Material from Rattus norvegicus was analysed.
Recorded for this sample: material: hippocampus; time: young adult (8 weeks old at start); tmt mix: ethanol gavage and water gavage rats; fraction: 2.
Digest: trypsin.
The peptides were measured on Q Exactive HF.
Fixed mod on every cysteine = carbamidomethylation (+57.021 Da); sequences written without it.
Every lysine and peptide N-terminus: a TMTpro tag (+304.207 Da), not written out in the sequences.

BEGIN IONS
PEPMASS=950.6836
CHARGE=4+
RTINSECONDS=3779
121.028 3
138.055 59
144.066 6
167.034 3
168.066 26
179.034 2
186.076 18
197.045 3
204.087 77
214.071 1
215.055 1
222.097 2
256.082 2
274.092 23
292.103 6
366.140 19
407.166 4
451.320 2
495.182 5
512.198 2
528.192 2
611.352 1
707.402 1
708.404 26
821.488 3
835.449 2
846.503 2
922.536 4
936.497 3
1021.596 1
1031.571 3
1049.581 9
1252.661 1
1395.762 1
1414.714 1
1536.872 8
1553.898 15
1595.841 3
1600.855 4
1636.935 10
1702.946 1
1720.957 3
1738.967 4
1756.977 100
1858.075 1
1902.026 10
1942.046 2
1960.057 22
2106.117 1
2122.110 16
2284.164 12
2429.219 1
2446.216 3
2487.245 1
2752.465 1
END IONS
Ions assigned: y1 +K 451.320, y2 +C 611.352, y3 +P 708.404, y4 +L 821.488, y5 +T 922.536, y6 +V 1021.596, b6 846.503, oxonium HexNAc fragment 138.055, oxonium HexNAc fragment 144.066, oxonium HexNAc-2H2O 168.066, oxonium HexNAc-H2O 186.076, oxonium HexNAc 204.087, oxonium NeuAc-H2O 274.092, oxonium NeuAc 292.103, oxonium HexHexNAc 366.140, oxonium Hex2HexNAc 528.192, Y0 1553.898, Y1 1756.977, Y2 1960.057, Y3 2122.110, Y4 2284.164, Y5 2446.216
Putative peptide: GGNVTLPCK with an N-glycan of about 2246 Da, composition not settled
Certainty: 0.90
Other contenders: none